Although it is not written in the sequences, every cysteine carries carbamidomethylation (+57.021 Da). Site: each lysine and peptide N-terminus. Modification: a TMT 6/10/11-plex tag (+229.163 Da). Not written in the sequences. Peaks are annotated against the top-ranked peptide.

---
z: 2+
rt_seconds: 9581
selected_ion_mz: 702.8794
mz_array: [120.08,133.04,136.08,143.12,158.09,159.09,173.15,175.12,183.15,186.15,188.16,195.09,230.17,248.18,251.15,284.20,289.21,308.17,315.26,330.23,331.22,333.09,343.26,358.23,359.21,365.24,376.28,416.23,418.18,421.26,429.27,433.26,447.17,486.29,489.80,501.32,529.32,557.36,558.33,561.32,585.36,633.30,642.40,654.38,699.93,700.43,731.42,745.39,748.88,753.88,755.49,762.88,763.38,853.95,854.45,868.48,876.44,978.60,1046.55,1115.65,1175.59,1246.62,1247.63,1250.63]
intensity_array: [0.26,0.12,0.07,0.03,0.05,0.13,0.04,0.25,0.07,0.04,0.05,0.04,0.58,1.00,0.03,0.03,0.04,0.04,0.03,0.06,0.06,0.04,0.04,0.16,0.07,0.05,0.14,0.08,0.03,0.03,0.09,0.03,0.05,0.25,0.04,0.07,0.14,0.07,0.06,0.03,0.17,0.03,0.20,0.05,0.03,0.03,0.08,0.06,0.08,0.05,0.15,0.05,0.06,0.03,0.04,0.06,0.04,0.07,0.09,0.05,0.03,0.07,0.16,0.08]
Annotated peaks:
whole tag: 230.17
y1: 175.12
b4: 642.40
b5: 755.49
b3: 529.32
immonium W: 159.09
immonium C(cam): 133.04
y8: 1046.55
b2: 416.23
a3: 501.32
b1: 359.21
a1: 331.22
y3-NH3: 447.17
y1-NH3: 158.09
y6: 876.44
GLL internal: 284.20
Hits:
- EGLLLWCQ[Deamidated]R	99%
Mods: deamidation on Q8
Calculated monoisotopic mass: 1403.7434 Da
Backbone bonds with an ion: 6 of 8
Precursor neutral mass: 1403.744 Da

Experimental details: The sample material stems from Homo sapiens. Sample details: material: lung tissue; clinical group: never-smoker lung adenocarcinoma without EGFR or ALK alteration; extract: tryptic peptides, high-pH reversed-phase fraction, global proteome; fraction: 1. Protease for the digest: trypsin. The fragmentation method was HCD, and the measurements were made on Q Exactive.